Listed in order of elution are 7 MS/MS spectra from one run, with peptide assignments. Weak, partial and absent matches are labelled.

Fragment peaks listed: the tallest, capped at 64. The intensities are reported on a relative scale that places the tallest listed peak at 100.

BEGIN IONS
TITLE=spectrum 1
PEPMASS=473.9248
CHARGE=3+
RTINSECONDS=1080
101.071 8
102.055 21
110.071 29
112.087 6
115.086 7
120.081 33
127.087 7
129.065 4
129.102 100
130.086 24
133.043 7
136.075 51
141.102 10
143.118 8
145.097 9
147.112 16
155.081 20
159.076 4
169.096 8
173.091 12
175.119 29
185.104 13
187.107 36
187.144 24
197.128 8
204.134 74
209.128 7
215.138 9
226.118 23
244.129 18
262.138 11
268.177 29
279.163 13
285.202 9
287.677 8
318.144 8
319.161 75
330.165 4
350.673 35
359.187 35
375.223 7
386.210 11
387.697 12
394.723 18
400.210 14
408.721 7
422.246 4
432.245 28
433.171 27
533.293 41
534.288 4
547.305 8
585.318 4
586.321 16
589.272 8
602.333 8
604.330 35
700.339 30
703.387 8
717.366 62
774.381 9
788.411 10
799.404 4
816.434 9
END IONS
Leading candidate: KRPGYDVATLD(cam)K 65% / KRPGYDVATLDK(cam) 10% / something else 25%
Measured neutral mass: 1418.753 Da
Annotation, assuming the first: 129.102 y1-H2O, 319.161 y2, 717.366 b6, 136.075 Y immonium, 533.293 y4, 350.673 b6-NH3²⁺, 359.187 b6²⁺, 604.330 y5, 700.339 b6-NH3, 268.177 b2-NH3, 432.245 y3, 433.171 internal-PGYD, 130.086 y1-NH3, 187.144 internal-TL-CO, 155.081 internal-PG, 147.112 y1, 586.321 y5-H2O, 400.210 b7-NH3²⁺, 173.091 internal-AT, 285.202 b2, 215.138 internal-TL, 145.097 internal-AT-CO, 816.434 b7, 197.128 internal-TL-H2O, 318.144 internal-PGY, 602.333 b5, 408.721 b7²⁺, 127.087 internal-PG-CO, 112.087 R-NH3 immonium, 585.318 b5-NH3, 422.246 b4-NH3, 799.404 b7-NH3

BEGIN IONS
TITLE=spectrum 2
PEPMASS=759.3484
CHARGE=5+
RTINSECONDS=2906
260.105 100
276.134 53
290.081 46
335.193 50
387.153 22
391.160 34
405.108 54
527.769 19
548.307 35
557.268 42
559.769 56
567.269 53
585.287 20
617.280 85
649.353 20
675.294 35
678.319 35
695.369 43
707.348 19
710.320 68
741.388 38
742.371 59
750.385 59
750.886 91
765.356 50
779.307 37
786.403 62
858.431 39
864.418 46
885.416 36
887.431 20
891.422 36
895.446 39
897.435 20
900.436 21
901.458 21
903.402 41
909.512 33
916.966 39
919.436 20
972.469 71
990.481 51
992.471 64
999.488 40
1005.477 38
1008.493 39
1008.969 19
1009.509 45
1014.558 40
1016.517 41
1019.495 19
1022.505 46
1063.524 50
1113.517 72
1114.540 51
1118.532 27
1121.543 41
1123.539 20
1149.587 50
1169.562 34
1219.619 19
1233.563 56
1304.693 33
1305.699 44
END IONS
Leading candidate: VC(cam)EDFQVYC(cam)TLHPKPIVDGDWN(deam)GAGM(ox)HTNVSTK 80% / VC(cam)EDFQVYC(cam)TLHPKPIVDGDWN(deam)GAGMH(ox)TNVSTK 10%
Protein: Glutamine synthetase (PTTT1_LOCUS15412, A0A8J9X178)
Protein's organism: Phaeodactylum tricornutum
Measured neutral mass: 3791.706 Da
Annotation, assuming the first: 260.105 b2, 617.280 y12²⁺, 972.469 y26³⁺, 710.320 y13²⁺, 786.403 y7, 1233.563 y12, 559.769 y11²⁺, 405.108 internal-C(cam)ED, 990.481 y9, 335.193 y3, 903.402 y17²⁺, 1005.477 y27³⁺, 779.307 b6, 678.319 y13-CH4SO²⁺, 548.307 y5, 1169.562 y12-CH4SO, 391.160 internal-DFQ, 1118.532 y11, 387.153 internal-VDGD, 585.287 y12-CH4SO²⁺, 649.353 y6, 527.769 y11-CH4SO²⁺

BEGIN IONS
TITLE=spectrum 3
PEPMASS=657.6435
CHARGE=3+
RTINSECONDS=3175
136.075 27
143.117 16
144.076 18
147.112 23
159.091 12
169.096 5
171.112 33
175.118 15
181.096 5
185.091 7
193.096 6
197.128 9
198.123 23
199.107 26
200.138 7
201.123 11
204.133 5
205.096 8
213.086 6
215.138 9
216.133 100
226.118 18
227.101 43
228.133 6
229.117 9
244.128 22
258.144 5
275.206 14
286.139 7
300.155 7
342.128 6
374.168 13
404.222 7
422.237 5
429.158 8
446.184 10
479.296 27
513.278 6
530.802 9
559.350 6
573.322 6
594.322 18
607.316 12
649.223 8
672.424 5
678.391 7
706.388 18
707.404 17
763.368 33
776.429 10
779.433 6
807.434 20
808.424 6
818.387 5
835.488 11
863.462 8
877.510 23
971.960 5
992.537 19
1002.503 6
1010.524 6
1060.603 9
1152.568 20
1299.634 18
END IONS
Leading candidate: (cam)-SVSDPEFC(cam)DGLIDGFKK 70% / something else 30%
Measured neutral mass: 1969.909 Da
Annotation: 216.133 a2, 227.101 internal-PE, 171.112 internal-GL, 763.368 y13²⁺, 479.296 y4, 199.107 internal-PE-CO, 147.112 y1, 877.510 y8, 244.128 b2, 1152.568 y10, 992.537 y9, 226.118 b2-H2O, 594.322 y5, 1299.634 y11, 707.404 y6, 143.117 internal-GL-CO, 275.206 y2, 374.168 internal-PEF, 201.123 internal-ID-CO, 446.184 b4, 229.117 internal-ID, 429.158 internal-SDPE, 205.096 internal-GF, 649.223 internal-PEFC(cam)D, 286.139 internal-DGL, 185.091 internal-DP-CO, 213.086 internal-DP, 342.128 internal-DPE

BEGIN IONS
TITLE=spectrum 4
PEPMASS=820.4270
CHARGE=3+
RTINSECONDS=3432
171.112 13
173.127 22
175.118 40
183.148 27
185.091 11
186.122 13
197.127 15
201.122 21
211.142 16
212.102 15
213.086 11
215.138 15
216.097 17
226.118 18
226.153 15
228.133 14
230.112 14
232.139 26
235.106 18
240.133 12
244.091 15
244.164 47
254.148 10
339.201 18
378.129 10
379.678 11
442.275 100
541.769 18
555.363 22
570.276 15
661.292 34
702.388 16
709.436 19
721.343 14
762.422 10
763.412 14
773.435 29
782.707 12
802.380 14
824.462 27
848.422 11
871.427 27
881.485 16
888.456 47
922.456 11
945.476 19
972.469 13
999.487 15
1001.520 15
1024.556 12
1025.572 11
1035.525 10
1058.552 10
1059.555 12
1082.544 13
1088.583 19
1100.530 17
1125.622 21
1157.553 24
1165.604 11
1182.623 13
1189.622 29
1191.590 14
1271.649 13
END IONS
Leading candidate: (cam)-KSVC(cam)EPLQTGITSIDAM(ox)IPIGR 75% / K(cam)SVC(cam)EPLQTGITSIDAM(ox)IPIGR 10% / something else 15%
Protein: ATP synthase subunit alpha, chloroplastic (atpA, A0T0F1)
Protein's organism: Phaeodactylum tricornutum
Measured neutral mass: 2458.259 Da
Annotation, assuming the first: 442.275 y4, 888.456 y8, 175.118 y1, 661.292 b5, 1189.622 y11, 773.435 y7, 824.462 y8-CH4SO, 183.148 internal-PL-CO, 871.427 b7, 232.139 y2, 1157.553 b10, 173.127 internal-SI-CO, 555.363 y5, 201.122 internal-SI, 1125.622 y11-CH4SO, 1088.583 y10, 709.436 y7-CH4SO, 339.201 internal-PLQ, 541.769 b9-H2O²⁺, 1100.530 b9, 702.388 y6, 211.142 internal-PL, 212.102 internal-QT-H2O, 999.487 b8, 570.276 b10-H2O²⁺, 197.127 internal-IT-H2O, 215.138 internal-IT, 721.343 b13-NH3²⁺, 230.112 internal-QT, 171.112 internal-GI, 186.122 b1, 379.678 b6²⁺, 1035.525 y19-H2O²⁺

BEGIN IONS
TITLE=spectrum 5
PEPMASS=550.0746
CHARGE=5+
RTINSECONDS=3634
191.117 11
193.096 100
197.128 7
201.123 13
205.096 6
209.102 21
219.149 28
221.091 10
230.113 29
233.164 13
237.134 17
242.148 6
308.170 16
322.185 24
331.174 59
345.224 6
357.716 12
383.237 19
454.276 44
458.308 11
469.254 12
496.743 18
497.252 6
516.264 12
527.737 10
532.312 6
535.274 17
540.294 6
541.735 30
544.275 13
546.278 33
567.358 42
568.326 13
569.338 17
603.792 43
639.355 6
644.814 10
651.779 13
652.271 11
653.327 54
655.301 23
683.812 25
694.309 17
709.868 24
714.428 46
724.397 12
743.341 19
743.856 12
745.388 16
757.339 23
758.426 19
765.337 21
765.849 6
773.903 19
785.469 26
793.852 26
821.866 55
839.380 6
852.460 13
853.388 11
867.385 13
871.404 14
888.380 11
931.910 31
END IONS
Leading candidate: GYC(cam)D(cam)RIDVEHVQGFEVAFLAHVK 25% / GYC(cam)DRIDVEH(cam)VQGFEVAFLAHVK 20% / GYC(cam)DRID(cam)VEHVQGFEVAFLAHVK 10% / GYC(cam)DRIDVE(cam)HVQGFEVAFLAHVK 10% / something else 35%
Measured neutral mass: 2745.337 Da
Annotation, assuming the first: 193.096 a2, 714.428 y6, 454.276 y4, 567.358 y5, 931.910 b15²⁺, 785.469 y7, 793.852 b13²⁺, 322.185 internal-LAH, 765.337 b12²⁺, 383.237 y3, 308.170 internal-AHV, 651.779 b10²⁺, 867.385 b14²⁺, 357.716 y6²⁺, 469.254 internal-FLAH, 221.091 b2

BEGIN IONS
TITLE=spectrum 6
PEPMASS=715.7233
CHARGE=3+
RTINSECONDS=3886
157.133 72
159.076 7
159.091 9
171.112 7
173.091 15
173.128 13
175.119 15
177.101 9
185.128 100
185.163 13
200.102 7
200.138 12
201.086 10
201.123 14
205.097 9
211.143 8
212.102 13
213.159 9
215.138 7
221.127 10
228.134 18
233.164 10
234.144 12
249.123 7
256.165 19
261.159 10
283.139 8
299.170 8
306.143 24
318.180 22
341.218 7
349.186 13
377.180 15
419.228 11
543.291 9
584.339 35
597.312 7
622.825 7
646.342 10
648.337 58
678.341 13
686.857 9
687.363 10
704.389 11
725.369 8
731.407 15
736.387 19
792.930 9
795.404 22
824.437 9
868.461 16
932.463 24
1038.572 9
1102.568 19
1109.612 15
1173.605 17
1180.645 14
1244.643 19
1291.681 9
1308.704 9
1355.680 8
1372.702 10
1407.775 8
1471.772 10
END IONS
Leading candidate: LAATGFIVQAAGIHFPGM(ox)LSK 55% / LAATGFIVQAAGIHFP(ox)GMLSK 45%
Protein: Uncharacterized protein (PTTT1_LOCUS52891, A0A8J9XAA0)
Protein's organism: Phaeodactylum tricornutum
Measured neutral mass: 2144.148 Da
Annotation, assuming the first: 185.128 b2, 157.133 a2, 648.337 y6, 584.339 y6-CH4SO, 306.143 internal-TGF, 932.463 y8, 795.404 y7, 318.180 internal-GFI, 1102.568 y10, 736.387 y14²⁺, 256.165 b3, 1244.643 y12, 228.134 internal-VQ, 1173.605 y11, 868.461 y8-CH4SO, 173.091 internal-AT, 731.407 y7-CH4SO, 377.180 internal-ATGF, 1109.612 y11-CH4SO, 1180.645 y12-CH4SO, 201.123 internal-LS, 185.163 internal-IV-CO, 678.341 y13-NH3²⁺, 173.128 internal-LS-CO, 234.144 y2, 200.138 internal-VQ-CO, 704.389 y14-CH4SO²⁺, 419.228 internal-TGFI, 233.164 internal-FI-CO, 1471.772 y14, 687.363 y13²⁺ 13C, 261.159 internal-FI, 1372.702 y13, 686.857 y13²⁺, 792.930 y15²⁺, 177.101 internal-GF-CO, 205.097 internal-GF, 1038.572 y10-CH4SO, 543.291 b6-H2O, 1308.704 y13-CH4SO, 213.159 internal-IV, 1355.680 y13-NH3, 299.170 internal-VQA, 1407.775 y14-CH4SO, 159.076 internal-TG, 200.102 internal-QA, 622.825 y12²⁺, 341.218 internal-IVQ, 171.112 internal-GI

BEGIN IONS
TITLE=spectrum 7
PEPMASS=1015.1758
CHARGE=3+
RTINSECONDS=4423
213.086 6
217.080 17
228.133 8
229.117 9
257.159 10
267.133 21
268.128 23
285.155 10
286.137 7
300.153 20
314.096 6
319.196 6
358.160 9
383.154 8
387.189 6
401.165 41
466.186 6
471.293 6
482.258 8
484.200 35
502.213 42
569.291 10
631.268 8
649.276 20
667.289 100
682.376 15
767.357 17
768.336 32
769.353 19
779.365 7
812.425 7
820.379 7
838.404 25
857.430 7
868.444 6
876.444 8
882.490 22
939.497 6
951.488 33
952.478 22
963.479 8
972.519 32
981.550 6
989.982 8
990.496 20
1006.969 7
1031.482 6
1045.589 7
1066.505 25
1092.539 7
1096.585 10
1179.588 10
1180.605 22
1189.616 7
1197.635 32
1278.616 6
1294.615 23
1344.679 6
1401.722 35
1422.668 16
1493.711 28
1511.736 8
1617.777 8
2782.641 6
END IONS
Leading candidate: TVVTDHNAIDLDQAKIEDLLATPSTDTF 90%
Protein: Iron starvation induced protein (ISIP2A, B7FYL2)
Protein's organism: Phaeodactylum tricornutum
Measured neutral mass: 3042.506 Da
Order not shown by the fragments: T1-N7, K15-D18, L19-A21, P23-D26, T27-F28
Annotation: 667.289 y6, 502.213 internal-PSTDT, 401.165 internal-PSTD, 951.488 b9, 768.336 y7, 1493.711 b14, 838.404 b8, 1066.505 b10, 1294.615 b12, 268.128 internal-TPS-H2O, 1180.605 b22-NH3²⁺, 267.133 y2, 649.276 y6-H2O, 300.153 internal-AID, 217.080 internal-TD, 767.357 b7, 1422.668 b13, 1179.588 b11, 229.117 internal-ID, 358.160 internal-IED, 989.982 b18²⁺, 286.137 internal-TPS, 820.379 b8-H2O

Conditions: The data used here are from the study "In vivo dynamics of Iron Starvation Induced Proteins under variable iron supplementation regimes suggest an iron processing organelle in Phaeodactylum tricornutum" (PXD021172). Organism: Phaeodactylum tricornutum. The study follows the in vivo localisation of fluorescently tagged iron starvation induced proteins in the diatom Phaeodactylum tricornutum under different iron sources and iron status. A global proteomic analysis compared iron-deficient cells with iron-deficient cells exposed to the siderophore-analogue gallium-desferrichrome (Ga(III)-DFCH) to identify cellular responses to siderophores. The sample: material: cells. Digested with trypsin. Acquisition instrument: Q Exactive Plus.